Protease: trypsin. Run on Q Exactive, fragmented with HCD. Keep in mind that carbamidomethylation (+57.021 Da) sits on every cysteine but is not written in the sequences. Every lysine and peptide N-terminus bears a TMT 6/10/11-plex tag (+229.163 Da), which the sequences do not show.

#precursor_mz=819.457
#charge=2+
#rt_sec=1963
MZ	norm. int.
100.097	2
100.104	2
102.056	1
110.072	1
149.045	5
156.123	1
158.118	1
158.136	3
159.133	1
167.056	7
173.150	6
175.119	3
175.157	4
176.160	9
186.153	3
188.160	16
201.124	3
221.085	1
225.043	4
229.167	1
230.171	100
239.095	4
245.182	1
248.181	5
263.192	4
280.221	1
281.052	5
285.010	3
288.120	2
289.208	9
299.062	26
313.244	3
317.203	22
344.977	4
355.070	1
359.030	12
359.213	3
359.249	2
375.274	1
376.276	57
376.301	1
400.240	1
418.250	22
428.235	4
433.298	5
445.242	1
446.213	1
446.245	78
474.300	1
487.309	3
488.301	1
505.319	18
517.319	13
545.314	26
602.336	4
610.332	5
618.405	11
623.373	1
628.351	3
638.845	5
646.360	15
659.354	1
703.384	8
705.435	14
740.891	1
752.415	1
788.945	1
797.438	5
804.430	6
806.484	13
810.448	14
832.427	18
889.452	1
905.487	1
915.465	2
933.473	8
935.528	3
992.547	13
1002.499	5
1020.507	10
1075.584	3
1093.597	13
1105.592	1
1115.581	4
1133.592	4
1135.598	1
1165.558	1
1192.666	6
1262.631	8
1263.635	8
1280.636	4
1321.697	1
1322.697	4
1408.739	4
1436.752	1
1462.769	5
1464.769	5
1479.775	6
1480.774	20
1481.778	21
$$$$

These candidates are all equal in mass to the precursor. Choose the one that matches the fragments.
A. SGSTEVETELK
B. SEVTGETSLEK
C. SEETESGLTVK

Selected: B, SEVTGETSLEK.

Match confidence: 99%
Annotated peaks:
376.276 y1+
505.319 y2+
618.405 y3+
705.435 y4+
806.484 y5+
935.528 y6+
992.547 y7+
1093.597 y8+
1192.666 y9+
1321.697 y10+
317.203 b1+
446.245 b2+
545.314 b3+
646.360 b4+
703.384 b5+
832.427 b6+
933.473 b7+
1020.507 b8+
1133.592 b9+
1262.631 b10+
359.249 y1-NH3+
487.309 y2-H2O+
1075.584 y8-H2O+
428.235 b2-H2O+
628.351 b4-H2O+
915.465 b7-H2O+
1002.499 b8-H2O+
1115.581 b9-H2O+
289.208 a1+
418.250 a2+
517.319 a3+
804.430 a6+
1105.592 a9+
810.448 precursor-H2O++
201.124 VT internal
288.120 TGE internal
102.056 imm E
230.171 intact tag
1263.635 b10+ isotope